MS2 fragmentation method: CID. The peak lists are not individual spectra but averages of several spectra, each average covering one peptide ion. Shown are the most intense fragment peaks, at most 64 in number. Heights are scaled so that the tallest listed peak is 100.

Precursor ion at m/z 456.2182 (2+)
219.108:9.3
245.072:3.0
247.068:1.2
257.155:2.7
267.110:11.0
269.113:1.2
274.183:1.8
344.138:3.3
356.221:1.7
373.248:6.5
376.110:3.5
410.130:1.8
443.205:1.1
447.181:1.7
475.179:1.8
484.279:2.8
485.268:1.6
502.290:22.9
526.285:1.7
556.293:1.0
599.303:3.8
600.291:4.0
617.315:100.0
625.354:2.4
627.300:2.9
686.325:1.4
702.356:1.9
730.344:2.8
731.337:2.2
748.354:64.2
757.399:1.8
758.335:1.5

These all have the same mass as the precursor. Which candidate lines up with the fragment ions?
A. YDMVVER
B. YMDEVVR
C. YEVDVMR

Result: B, YMDEVVR.

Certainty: 0.99
Fragment annotation: y2 (274.183), y3 (373.248), y4 (502.290), y5 (617.315), y6 (748.354), b3 (410.130), y2-NH3 (257.155), y3-NH3 (356.221), y4-H2O (484.279), y4-NH3 (485.268), y5-H2O (599.303), y5-NH3 (600.291), y6-H2O (730.344), a2 (267.110), DE internal (245.072), MD internal (247.068), DEV internal (344.138), MDE internal (376.110), DEVV internal (443.205), MDEV internal (475.179), y6-H2O 13C (731.337)